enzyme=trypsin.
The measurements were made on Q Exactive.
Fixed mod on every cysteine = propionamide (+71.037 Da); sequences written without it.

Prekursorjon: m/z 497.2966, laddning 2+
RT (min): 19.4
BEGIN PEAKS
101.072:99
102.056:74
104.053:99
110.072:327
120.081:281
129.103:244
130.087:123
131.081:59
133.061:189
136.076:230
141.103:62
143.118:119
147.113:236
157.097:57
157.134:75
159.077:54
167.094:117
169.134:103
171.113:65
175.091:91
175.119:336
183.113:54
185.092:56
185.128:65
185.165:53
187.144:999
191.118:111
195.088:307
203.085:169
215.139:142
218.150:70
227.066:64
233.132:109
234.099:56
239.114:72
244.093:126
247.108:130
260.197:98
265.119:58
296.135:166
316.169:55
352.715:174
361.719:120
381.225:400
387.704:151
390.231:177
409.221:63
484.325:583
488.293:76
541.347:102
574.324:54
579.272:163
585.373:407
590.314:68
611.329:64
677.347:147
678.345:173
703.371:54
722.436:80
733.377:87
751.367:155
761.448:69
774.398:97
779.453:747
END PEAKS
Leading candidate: TIGHTPLVR, probability 0.99
Molecular formula: C44H76N14O12 | Calculated monoisotopic mass: 992.5767 Da | Error: +1.9 ppm | Explained intensity: 54% | Bonds covered: 5 of 8 | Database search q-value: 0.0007 | Termini: one end was not made by the enzyme
What each peak is: 110.072 -> immonium H | 143.118 -> int IG-CO | 167.094 -> int GH-CO | 171.113 -> int IG | 175.119 -> y1+ | 187.144 -> a2+ | 195.088 -> int GH | 215.139 -> b2+ | 239.114 -> int HT | 296.135 -> int GHT | 352.715 -> y6-H2O++ | 361.719 -> y6++ | 381.225 -> y7-H2O++ | 390.231 -> y7++ | 409.221 -> b4+ | 484.325 -> y4+ | 488.293 -> precursor-H2O++ | 585.373 -> y5+ | 722.436 -> y6+ | 761.448 -> y7-H2O+ | 779.453 -> y7+